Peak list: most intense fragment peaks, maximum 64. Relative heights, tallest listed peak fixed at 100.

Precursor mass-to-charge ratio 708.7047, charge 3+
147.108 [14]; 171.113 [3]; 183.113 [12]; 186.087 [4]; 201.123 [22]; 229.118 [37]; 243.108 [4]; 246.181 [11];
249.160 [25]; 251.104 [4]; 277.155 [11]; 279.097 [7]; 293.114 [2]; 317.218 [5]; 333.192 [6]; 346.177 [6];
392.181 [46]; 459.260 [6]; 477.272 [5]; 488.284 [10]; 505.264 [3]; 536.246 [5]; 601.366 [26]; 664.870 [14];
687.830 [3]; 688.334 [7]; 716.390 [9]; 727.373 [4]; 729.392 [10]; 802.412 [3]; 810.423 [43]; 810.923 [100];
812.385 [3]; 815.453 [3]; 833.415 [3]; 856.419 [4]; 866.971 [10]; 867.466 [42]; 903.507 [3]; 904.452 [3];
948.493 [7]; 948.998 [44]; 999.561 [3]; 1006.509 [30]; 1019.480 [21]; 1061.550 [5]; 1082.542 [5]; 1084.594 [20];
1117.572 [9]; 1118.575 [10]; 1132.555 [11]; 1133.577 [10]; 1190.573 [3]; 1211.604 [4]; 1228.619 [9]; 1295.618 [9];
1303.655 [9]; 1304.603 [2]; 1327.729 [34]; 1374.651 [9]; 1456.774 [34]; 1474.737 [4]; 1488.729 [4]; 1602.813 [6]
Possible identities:
1) LDYLYESRPTAVDLGNAVK (high)
Elemental formula: C95H150N24O31
Precursor mass error: +1.1 ppm
Share of listed intensity explained: 41%
Taxon: Sordaria macrospora
Assigned peaks:
  201.123 a2
  229.118 b2
  243.108 internal GNA
  246.181 y2
  317.218 y3
  392.181 b3
  477.272 a4
  488.284 y5
  505.264 b4
  536.246 internal YESR
  601.366 y6
  716.390 y7
  810.423 y15(2+)
  815.453 y8
  866.971 y16(2+)
  904.452 b16(2+)
  948.493 y17(2+)
  1084.594 y11
  1327.729 y13
  1456.774 y14
  1602.813 y15-NH3

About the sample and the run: The sample was sourced from Sordaria macrospora. The sample: strain: R19027 (wild type); genotype: wild type; genome: PRJNA391581; material: mycelium; time: 7 days; medium: BMM liquid medium; method: trypsin digestion, pH 8. Protease used: trypsin.